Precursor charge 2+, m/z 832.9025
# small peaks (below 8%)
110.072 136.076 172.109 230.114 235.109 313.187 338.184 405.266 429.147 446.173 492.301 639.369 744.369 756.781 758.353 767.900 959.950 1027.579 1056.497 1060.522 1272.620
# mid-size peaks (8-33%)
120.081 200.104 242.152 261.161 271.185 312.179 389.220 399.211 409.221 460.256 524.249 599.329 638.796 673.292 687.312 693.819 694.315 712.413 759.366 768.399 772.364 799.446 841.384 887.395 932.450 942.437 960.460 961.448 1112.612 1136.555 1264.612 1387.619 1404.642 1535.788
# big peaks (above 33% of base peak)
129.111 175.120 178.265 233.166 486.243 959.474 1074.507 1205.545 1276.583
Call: FLQAMDC(+57.02)SILSSHR
Est. probability: 99%
Alternatives: n/a
Chemical formula: C70H113N21O22S2 | Monoisotopic mass: 1663.7810 Da | Intensity explained: 65% | Bonds covered: 13 of 13 | Source protein: Probable N-methylhydantoinase (ATP-hydrolyzing)/5-oxoprolinase protein (RHE_PE00300, Q2K0U1) | Species: Rhizobium etli | Order not fixed by the main ion series: none
Matched peaks: 110.072 -> imm. H; 120.081 -> imm. F; 172.109 -> internal-QA-CO; 175.120 -> y1; 200.104 -> internal-QA; 233.166 -> a2; 242.152 -> internal-LQ; 261.161 -> b2; 312.179 -> y2; 313.187 -> internal-LQA; 389.220 -> b3; 399.211 -> y3; 446.173 -> internal-QAMD; 460.256 -> b4; 486.243 -> y4; 599.329 -> y5; 638.796 -> y11^2+; 693.819 -> y12-H2O^2+; 694.315 -> y12-NH3^2+; 712.413 -> y6; 759.366 -> y13^2+; 799.446 -> y7; 959.474 -> y8; 1056.497 -> y9-H2O; 1074.507 -> y9; 1205.545 -> y10; 1276.583 -> y11; 1387.619 -> y12-NH3; 1404.642 -> y12

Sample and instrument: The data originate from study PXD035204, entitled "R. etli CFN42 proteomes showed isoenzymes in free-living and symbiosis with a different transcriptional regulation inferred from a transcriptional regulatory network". Taxonomy: Rhizobium etli CFN 42. Conditions of this sample: strain: CFN42; material: bacteroids from root nodules; setting: symbiosis with Phaseolus vulgaris; time: 18 days post-inoculation. The enzyme used for digestion was trypsin. MS/MS on LTQ, fragmentation by HCD.